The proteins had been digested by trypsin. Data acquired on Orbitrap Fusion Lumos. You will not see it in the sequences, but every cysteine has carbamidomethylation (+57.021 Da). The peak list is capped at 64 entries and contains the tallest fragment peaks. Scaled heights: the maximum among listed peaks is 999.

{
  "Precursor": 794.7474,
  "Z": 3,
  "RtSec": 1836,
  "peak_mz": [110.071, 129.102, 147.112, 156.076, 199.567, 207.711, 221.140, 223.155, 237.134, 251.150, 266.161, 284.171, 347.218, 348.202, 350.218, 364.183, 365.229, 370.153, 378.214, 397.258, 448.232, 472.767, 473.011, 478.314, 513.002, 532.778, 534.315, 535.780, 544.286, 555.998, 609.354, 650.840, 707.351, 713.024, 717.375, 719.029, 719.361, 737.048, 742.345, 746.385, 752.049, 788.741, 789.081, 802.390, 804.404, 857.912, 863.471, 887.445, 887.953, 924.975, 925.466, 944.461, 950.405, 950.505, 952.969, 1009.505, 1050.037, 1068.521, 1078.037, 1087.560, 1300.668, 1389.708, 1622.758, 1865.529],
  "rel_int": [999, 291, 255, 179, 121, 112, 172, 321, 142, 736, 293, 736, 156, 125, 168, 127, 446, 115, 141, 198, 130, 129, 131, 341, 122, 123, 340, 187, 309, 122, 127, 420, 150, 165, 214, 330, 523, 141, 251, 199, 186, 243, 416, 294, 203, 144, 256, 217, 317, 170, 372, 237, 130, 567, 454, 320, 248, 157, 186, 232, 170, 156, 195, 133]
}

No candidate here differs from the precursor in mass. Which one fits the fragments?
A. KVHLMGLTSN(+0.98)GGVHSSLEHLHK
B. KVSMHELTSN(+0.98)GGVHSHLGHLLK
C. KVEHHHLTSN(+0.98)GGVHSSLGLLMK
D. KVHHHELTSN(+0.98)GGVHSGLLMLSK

Option A. Tally of matched b and y ions: 20 for A, 2 for B, 2 for C and 4 for D.

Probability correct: 98%
Ion assignments:
110.07 immonium H
129.10 y1-H2O+
147.11 y1+
223.16 int(HL-CO)
237.13 int(VH)
251.15 int(HL)
266.16 y2-H2O+
284.17 y2+
347.22 b3-H2O+
348.20 b3-NH3+
350.22 int(VHL)
365.23 b3+
397.26 y3+
478.31 b4+
532.78 b10-H2O++
534.32 y4+
544.29 y9++
609.35 b5+
650.84 y12++
719.03 y20+++
719.36 y20+++ isotope
752.05 y21+++
788.74 precursor-H2O+++
789.08 precursor-NH3+++
802.39 y15++
863.47 y7+
887.45 y17++
887.95 y17++ isotope
924.98 b18++
944.46 y18-NH3++
950.51 y8+
952.97 y18++
1009.51 y19++
1050.04 b20++
1078.04 y20++
1087.56 y9+
1300.67 y12+